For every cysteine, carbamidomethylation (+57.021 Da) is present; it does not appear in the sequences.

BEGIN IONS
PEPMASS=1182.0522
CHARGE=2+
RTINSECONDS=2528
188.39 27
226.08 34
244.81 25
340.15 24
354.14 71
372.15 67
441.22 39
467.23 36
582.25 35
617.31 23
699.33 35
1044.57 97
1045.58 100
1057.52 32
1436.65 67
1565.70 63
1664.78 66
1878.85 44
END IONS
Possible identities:
1. ENQIDVVESYENNFLQYMK (0.90)
Calculated mass: 2362.0787 Da; Mass error: +4.7 ppm; Intensity explained: 66%; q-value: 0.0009; Residues whose order the peaks leave open: E1-Q3, D5-V6, S9-E11, N12-Q16, Y17-K19
Peak annotations: b3-H2O = 354.14; b3 = 372.15; y11 = 1436.65; y13 = 1664.78; y12 = 1565.70; y15 = 1878.85; y3 = 441.22; b4-H2O = 467.23; b5-H2O = 582.25; b6 = 699.33; b2-H2O = 226.08; y8 = 1057.52

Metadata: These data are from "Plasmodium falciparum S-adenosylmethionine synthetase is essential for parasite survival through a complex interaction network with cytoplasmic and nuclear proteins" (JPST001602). Sample details: organism: Plasmodium falciparum; strain: NF54; extract: streptavidin pull-down of biotinylated proteins; method: nanoLC-MS/MS Orbitrap Exploris 480 DDA positive mode. Peptides were produced with trypsin as the protease. Fragmentation was done with HCD.